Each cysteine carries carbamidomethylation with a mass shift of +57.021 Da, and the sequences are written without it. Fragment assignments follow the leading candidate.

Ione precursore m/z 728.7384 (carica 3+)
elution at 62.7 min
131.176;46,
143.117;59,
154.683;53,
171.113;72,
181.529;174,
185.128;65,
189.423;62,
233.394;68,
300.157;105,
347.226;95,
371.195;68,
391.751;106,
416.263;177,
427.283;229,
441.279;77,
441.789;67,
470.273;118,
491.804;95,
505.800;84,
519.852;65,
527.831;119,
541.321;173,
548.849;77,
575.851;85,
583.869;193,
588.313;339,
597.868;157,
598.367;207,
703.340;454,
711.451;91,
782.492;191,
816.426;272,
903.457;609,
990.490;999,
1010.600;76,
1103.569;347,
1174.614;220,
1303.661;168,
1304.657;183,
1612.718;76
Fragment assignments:
143.117 internal-AV-CO
171.113 internal-AV
185.128 internal-AI
300.157 internal-AVE
347.226 b6-H2O++
371.195 internal-AVEA
391.751 b7++
416.263 y4+
441.279 b8++
470.273 b4+
505.800 b9++
541.321 b10++
588.313 y6+
597.868 b11++
598.367 b5+
703.340 y7+
711.451 b6+
782.492 b7+
816.426 y8+
903.457 y9+
990.490 y10+
1010.600 b9+
1103.569 y11+
1174.614 y12+
1303.661 y13+
1304.657 y13+ isotope
Leading candidate: RAIEKLAVEALSSLDGDLAGR (0.99)
Modifications: none
Elemental formula: C93H162N28O32
Share of listed intensity explained: 80%
Bond coverage: 13 of 20
Taxon: Homo sapiens

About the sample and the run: Sample from Homo sapiens. The study asks whether N-terminal cysteine proteins are acetylated by NatA or oxidised by the oxygen-sensing enzyme ADO. Here, FLAG-tagged JunB was immunoprecipitated from ADO knockout HAP1 cells treated with control siRNA or siRNA against NAA10 or NAA20, with two biological replicates each. The JunB N-terminal acetylation status was then determined by LC-MS/MS. Conditions of this sample: strain: HAP1; material: cells; genotype: ADO knockout, transfected with JUNB-FLAG plasmid; health: chronic myelogenous leukemia derived cell line; treatment: non-targeting control siRNA; dose: 25 nM siRNA; medium: IMDM; extract: JUNB-FLAG immunoprecipitation (Flag-Trap), Arg-C digest. Fragmentation: HCD; instrument: Orbitrap Eclipse.